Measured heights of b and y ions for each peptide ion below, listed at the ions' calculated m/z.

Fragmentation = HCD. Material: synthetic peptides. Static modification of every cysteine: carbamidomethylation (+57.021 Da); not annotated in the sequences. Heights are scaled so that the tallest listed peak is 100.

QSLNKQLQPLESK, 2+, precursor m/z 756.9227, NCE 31
147.113 11 = y1
216.098 12 = b2
234.145 52 = y2
329.182 9 = b3
363.187 18 = y3
443.225 5 = b4
476.271 6 = y4
535.814 5 = y9^2+
571.320 5 = b5
573.324 100 = y5
592.835 4 = y10^2+
640.354 3 = b11^2+
649.377 9 = y11^2+
692.893 11 = y12^2+
699.378 3 = b6
701.383 14 = y6
812.462 12 = b7
814.467 21 = y7
940.521 14 = b8
942.525 24 = y8
1070.620 12 = y9
1184.663 11 = y10
1279.700 5 = b11
1297.747 6 = y11

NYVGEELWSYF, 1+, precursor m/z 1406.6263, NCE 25
278.114 15 = b2
329.150 6 = y2
377.182 33 = b3
416.182 5 = y3
434.203 4 = b4
563.246 21 = b5
602.261 21 = y4
692.289 61 = b6
715.345 10 = y5
805.373 100 = b7
844.388 6 = y6
973.430 18 = y7
991.452 91 = b8
1030.452 9 = y8
1078.484 66 = b9
1129.520 16 = y9
1241.547 23 = b10
1292.583 3 = y10

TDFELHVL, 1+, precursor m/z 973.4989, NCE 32
217.082 17 = b2
231.170 4 = y2
364.150 30 = b3
368.229 62 = y3
481.313 12 = y4
493.193 71 = b4
606.277 35 = b5
743.336 100 = b6
842.404 36 = b7

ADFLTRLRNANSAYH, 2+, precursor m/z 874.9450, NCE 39
156.077 100 = y1
187.071 5 = b2
319.140 19 = y2
334.140 18 = b3
390.177 3 = y3
447.224 3 = b4
477.209 2 = y4
487.283 2 = b8^2+
544.304 2 = b9^2+
548.271 2 = b5
636.844 2 = b11^2+
680.360 3 = b12^2+
704.373 5 = b6
715.879 2 = b13^2+
781.913 8 = y13^2+
797.410 2 = b14^2+
973.558 2 = b8
1045.517 2 = y9
1158.638 2 = b10

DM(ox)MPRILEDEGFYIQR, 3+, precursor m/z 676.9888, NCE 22
175.119 11 = y1
263.070 64 = b2
290.166 11 = y4^2+
303.178 24 = y2
363.700 10 = y5^2+
380.678 9 = b6^2+
392.211 12 = y6^2+
394.110 24 = b3
416.262 46 = y3
437.220 16 = b7^2+
456.732 4 = y7^2+
501.741 26 = b8^2+
514.246 7 = y8^2+
559.254 35 = b9^2+
578.767 5 = y9^2+
579.325 99 = y4
623.776 53 = b10^2+
635.309 2 = y10^2+
652.286 51 = b11^2+
725.821 38 = b12^2+
726.393 29 = y5
760.348 12 = b6
769.902 2 = y12^2+
783.415 95 = y6
807.352 17 = b13^2+
818.428 100 = y13^2+
863.894 7 = b14^2+
873.432 22 = b7
883.948 87 = y14^2+
912.457 15 = y7
927.924 2 = b15^2+
1002.475 20 = b8
1027.484 25 = y8
1117.502 13 = b9
1156.527 16 = y9
1246.544 11 = b10
1303.566 19 = b11
1450.634 7 = b12

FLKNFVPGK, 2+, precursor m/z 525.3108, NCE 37
147.113 16 = y1
204.134 27 = y2
261.160 4 = b2
301.187 100 = y3
389.255 1 = b3
395.235 8 = y7^2+
400.255 6 = y4
451.777 2 = y8^2+
503.298 5 = b4
547.324 3 = y5
650.366 5 = b5
661.367 8 = y6
749.434 4 = b6
789.462 8 = y7

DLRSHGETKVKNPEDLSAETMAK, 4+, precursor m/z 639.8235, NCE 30
147.113 39 = y1
218.150 21 = y2
229.118 11 = b2
305.159 14 = b5^2+
333.670 18 = b6^2+
349.190 11 = y3
369.179 4 = y7^2+
385.219 4 = b3
398.191 43 = b7^2+
417.898 7 = b11^3+
425.721 4 = y8^2+
448.715 14 = b8^2+
450.238 36 = y4
455.913 14 = b12^3+
488.264 14 = b13^3+
512.762 25 = b9^2+
531.278 93 = b14^3+
554.291 11 = y15^3+
562.296 14 = b10^2+
569.620 86 = b15^3+
579.281 25 = y5
587.973 7 = y16^3+
596.282 32 = y11^2+
607.315 46 = b16^3+
609.310 18 = b5
626.344 14 = b11^2+
636.325 32 = b17^3+
649.995 4 = y18^3+
650.318 57 = y6
660.004 11 = b18^3+
683.365 36 = b12^2+
703.019 18 = b19^3+
717.351 4 = y13^2+
736.701 7 = b20^3+
737.350 100 = y7
766.885 7 = y14^2+
795.374 18 = b7
796.413 21 = b14^2+
830.932 7 = y15^2+
850.434 32 = y8
853.926 25 = b15^2+
881.456 7 = y16^2+
896.422 7 = b8
910.469 11 = b16^2+
965.461 50 = y9
974.488 4 = y18^2+
989.503 7 = b18^2+
1094.503 7 = y10
1191.556 7 = y11

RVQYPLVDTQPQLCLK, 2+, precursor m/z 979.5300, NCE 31
147.113 16 = y1
260.197 16 = y2
384.235 9 = b3
420.228 39 = y3
533.312 17 = y4
536.793 6 = b9^2+
547.299 22 = b4
644.352 4 = b5
757.436 16 = b6
758.423 51 = y6
769.920 5 = b13^2+
849.935 4 = b14^2+
856.504 30 = b7
971.531 65 = b8
987.529 13 = y8
1072.579 15 = b9
1102.556 5 = y9
1200.637 100 = b10
1201.625 52 = y10
1297.690 4 = b11
1411.761 6 = y12
1425.749 14 = b12
1538.833 13 = b13
1698.863 5 = b14

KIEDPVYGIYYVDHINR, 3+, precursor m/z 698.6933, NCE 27
175.119 20 = y1
242.186 17 = b2
270.156 20 = y4^2+
289.162 23 = y2
327.670 10 = y5^2+
371.229 13 = b3
377.204 17 = y6^2+
402.246 23 = y3
423.224 10 = b7^2+
451.735 30 = b8^2+
458.735 47 = y7^2+
486.256 67 = b4
508.277 13 = b9^2+
539.305 70 = y4
540.267 53 = y8^2+
583.309 7 = b5
589.808 13 = b10^2+
596.809 7 = y9^2+
625.320 20 = y10^2+
654.332 90 = y5
682.377 40 = b6
706.852 33 = y11^2+
753.400 80 = y6
756.386 7 = y12^2+
804.912 100 = y13^2+
845.440 10 = b7
862.426 23 = y14^2+
902.462 77 = b8
903.459 33 = b15^2+
916.464 90 = y7
926.947 43 = y15^2+
983.489 27 = y16^2+
1015.546 50 = b9
1079.527 67 = y8
1178.609 23 = b10
1192.611 7 = y9
1249.632 23 = y10
1412.696 10 = y11

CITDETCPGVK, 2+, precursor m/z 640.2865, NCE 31
147.113 6 = y1
274.122 25 = b2
303.203 2 = y3
375.170 9 = b3
400.255 43 = y4
490.197 2 = b4
560.286 10 = y5
619.239 1 = b5
661.334 14 = y6
790.376 14 = y7
905.403 24 = y8
1006.451 100 = y9
1119.535 3 = y10

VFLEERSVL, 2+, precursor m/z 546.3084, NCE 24
132.102 14 = y1
231.170 3 = y2
247.144 52 = b2
360.228 10 = b3
423.240 12 = y7^2+
431.227 5 = b7^2+
474.303 4 = y4
480.761 8 = b8^2+
489.271 3 = b4
496.774 10 = y8^2+
603.346 15 = y5
732.389 39 = y6
774.414 2 = b6
845.473 100 = y7
861.446 9 = b7
960.515 8 = b8
992.541 16 = y8

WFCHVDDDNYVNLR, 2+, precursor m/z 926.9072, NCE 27
175.119 14 = y1
334.155 29 = b2
402.246 22 = y3
494.186 19 = b3
631.245 18 = b4
680.318 29 = y11^2+
730.313 36 = b5
760.333 85 = y12^2+
778.421 25 = y6
833.868 23 = y13^2+
893.448 26 = y7
1008.474 18 = y8
1123.501 100 = y9
1222.570 64 = y10
1359.629 35 = y11